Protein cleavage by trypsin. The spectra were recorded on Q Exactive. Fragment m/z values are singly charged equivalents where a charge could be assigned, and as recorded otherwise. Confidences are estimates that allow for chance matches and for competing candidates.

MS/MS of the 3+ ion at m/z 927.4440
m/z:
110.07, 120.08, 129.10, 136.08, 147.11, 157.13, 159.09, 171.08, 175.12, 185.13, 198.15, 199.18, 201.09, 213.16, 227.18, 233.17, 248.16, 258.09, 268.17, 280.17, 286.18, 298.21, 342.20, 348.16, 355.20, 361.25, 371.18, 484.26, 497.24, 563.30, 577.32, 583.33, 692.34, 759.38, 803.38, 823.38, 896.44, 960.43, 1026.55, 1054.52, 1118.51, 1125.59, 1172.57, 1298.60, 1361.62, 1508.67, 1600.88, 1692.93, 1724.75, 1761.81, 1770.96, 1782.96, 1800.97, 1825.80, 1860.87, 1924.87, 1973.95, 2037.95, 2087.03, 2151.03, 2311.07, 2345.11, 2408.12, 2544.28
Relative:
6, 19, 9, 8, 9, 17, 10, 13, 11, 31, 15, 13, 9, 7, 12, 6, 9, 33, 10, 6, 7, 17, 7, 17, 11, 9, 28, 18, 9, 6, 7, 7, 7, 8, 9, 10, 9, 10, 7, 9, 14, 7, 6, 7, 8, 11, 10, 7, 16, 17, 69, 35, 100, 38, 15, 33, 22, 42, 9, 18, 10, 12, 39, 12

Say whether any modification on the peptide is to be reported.
Yep: carbamidomethylation on C6 and oxidation on M23.

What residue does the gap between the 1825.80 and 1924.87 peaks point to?
A gap of 99.07 fits valine (V), residue mass 99.07.

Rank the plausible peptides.
* LATSPC[Carbamidomethyl]ILVTSEFGWSAHMEQIM[Oxidation]R (confidence 0.99)

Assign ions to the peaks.
110.07 imm H, 120.08 imm F, 157.13 a2, 159.09 imm W, 175.12 y1, 185.13 b2, 268.17 b3-H2O, 286.18 b3, 355.20 b4-H2O, 371.18 int(PC[Carbamidomethyl]I), 484.26 int(PC[Carbamidomethyl]IL), 563.30 y4, 583.33 int(PC[Carbamidomethyl]ILV), 692.34 y5, 759.38 y6-CH4SO, 823.38 y6, 896.44 y7-CH4SO, 960.43 y7, 1118.51 y9, 1125.59 b11-H2O, 1298.60 y22^2, 1361.62 y11, 1508.67 y12, 1724.75 y14, 1761.81 y15-CH4SO, 1825.80 y15, 1860.87 y16-CH4SO, 1924.87 y16, 1973.95 y17-CH4SO, 2037.95 y17, 2087.03 y18-CH4SO, 2151.03 y18, 2311.07 y19, 2408.12 y20

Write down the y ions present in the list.
y1, y4, y5, y6, y7, y9, y11, y12, y14, y15, y16, y17, y18, y19, y20 and y22.

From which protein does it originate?
Heat shock protein 83 (HSP83, P12861), residues 567 to 590.

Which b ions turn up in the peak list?
b2 and b3.

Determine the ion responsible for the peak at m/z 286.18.
That's b3 at m/z 286.18, in other words the first 3 residues (LAT), charge 1+.